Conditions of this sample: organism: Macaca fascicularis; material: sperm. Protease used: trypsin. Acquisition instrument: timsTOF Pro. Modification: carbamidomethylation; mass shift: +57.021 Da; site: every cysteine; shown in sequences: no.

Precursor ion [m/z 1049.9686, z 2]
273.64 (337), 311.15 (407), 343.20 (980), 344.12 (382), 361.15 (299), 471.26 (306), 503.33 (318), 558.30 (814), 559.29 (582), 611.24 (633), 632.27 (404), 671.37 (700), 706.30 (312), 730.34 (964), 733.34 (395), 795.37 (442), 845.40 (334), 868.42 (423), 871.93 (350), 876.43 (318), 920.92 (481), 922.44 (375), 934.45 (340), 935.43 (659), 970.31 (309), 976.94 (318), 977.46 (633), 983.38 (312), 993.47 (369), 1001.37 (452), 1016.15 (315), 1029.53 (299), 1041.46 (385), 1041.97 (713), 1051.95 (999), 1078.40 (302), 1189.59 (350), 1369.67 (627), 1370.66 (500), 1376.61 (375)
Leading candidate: CVTSYLADCETQLSQAPR, good
Mods: only the fixed ones; Chemical formula: C86H139N25O32S2; Theoretical neutral mass: 2097.9459 Da; Precursor error: -11.1 ppm; Explained intensity: 30%; Bonds covered: 8 of 17; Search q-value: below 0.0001; Measured neutral mass: 2097.923 Da; Order taken from the database: C1-T3, S4-Y5, L6-A7, D8-C9, E10-Q12, A16-R18
Matched peaks: {"343.20": "y3", "361.15": "b3", "471.26": "y4", "558.30": "y5", "611.24": "b5", "671.37": "y6", "795.37": "b7", "1029.53": "y9", "1041.46": "precursor-17^2", "1041.97": "precursor-17^2 M+1"}